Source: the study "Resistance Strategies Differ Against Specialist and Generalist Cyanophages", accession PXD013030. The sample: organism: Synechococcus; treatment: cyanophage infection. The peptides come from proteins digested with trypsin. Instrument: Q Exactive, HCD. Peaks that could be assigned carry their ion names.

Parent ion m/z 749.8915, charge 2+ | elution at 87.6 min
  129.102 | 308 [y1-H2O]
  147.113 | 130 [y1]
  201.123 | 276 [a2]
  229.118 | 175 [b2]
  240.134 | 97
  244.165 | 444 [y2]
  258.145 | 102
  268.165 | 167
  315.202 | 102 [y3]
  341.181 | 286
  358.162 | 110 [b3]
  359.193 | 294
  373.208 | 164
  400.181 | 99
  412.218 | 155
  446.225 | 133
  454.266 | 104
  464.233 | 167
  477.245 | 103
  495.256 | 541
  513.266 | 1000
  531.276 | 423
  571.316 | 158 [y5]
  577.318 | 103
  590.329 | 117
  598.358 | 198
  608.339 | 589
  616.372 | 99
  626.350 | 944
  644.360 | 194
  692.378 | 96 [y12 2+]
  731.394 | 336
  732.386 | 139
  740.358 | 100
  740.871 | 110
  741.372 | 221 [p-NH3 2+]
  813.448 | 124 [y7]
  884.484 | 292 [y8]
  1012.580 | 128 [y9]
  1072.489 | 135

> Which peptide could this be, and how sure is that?
1. DLEEKAEIQQAPK [confident]